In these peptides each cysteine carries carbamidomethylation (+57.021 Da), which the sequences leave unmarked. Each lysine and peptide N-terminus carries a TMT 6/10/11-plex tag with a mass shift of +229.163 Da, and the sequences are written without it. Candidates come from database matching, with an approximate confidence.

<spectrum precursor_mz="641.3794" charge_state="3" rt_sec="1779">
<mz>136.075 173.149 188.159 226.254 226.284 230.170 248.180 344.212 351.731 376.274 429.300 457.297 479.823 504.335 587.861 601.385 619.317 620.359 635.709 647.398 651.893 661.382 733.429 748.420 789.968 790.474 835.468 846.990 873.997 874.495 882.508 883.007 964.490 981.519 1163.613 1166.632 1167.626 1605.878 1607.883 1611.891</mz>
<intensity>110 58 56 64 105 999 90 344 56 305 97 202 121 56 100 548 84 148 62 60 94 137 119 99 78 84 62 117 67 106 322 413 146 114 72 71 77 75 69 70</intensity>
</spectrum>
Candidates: {"NLYQSEKPQK": "secure, 99%"}
Formula: C78[13C]12H147N18[15N]3O24
Theoretical neutral mass: 1921.1241 Da
Explained intensity: 64%
Bonds covered: 8 of 9
Protein match: Protein zwilch homolog (ZWILCH, Q9H900)
Protein positions: 521-530
Organism: Homo sapiens
Peak identities: 376.274 (y1+), 504.335 (y2+), 601.385 (y3+), 479.823 (y4++), 587.861 (y6++), 651.893 (y7++), 733.429 (y8++), 789.968 (y9++), 344.212 (b1+), 457.297 (b2+), 620.359 (b3+), 748.420 (b4+), 964.490 (b6+), 661.382 (b7++), 429.300 (a2+), 635.709 (p-NH3+++), 136.075 (immonium Y), 230.170 (cleaved tag), 790.474 (y9++ M+1)

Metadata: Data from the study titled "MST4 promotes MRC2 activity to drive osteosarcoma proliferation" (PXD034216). Material from Homo sapiens was analysed. Sample conditions: strain: SaOS-2; material: osteosarcoma cells; tmt mix: MST4 overexpression and empty vector control, three replicates each. Digest: trypsin. Mass spectrometer Orbitrap Fusion, fragmentation HCD.